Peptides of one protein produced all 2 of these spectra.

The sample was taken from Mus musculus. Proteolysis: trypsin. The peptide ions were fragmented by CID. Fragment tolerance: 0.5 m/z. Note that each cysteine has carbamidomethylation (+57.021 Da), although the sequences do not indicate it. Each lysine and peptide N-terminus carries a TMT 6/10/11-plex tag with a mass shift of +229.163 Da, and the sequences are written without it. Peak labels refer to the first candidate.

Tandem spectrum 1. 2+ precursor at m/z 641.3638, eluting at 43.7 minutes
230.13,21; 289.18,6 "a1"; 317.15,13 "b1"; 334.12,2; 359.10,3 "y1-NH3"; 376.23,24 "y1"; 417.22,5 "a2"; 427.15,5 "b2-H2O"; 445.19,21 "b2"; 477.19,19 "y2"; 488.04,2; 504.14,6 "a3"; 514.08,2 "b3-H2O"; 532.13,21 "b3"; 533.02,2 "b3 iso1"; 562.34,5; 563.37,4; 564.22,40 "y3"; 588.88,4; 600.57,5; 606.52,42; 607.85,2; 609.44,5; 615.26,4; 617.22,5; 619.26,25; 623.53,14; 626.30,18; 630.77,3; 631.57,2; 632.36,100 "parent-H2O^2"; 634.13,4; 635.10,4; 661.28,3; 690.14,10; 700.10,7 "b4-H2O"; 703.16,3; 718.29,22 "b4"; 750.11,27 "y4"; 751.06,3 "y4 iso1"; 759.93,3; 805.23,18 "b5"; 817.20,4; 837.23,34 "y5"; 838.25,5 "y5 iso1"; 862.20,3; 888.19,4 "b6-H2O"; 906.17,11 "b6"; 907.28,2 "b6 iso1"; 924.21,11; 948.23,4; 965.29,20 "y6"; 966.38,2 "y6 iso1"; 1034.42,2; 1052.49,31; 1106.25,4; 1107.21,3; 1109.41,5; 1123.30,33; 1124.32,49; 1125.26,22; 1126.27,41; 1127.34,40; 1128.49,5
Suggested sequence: SQSWSTK [0.99]

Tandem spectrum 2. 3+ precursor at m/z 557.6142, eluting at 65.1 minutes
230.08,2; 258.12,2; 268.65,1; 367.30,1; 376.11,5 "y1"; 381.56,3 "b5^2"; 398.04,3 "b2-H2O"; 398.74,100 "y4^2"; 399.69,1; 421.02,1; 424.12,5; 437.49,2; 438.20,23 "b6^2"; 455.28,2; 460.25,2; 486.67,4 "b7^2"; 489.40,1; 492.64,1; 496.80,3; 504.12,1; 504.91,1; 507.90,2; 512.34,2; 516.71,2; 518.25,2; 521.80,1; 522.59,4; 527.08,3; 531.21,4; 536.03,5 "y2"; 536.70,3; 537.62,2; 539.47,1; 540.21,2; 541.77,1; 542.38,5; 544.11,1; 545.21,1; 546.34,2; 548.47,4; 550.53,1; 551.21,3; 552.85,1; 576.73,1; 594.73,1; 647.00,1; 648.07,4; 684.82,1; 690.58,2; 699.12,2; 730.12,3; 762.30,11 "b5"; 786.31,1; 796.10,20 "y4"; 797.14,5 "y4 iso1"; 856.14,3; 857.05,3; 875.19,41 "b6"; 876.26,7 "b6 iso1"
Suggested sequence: GEACDIPYCK [0.99]

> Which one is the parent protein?
Attractin-like protein 1 (Atrnl1, Q6A051).

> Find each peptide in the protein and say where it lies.
GEACDIPYCK (240-249), SQSWSTK (391-397).

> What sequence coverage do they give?
A total of 17 of 1378 residues (1%).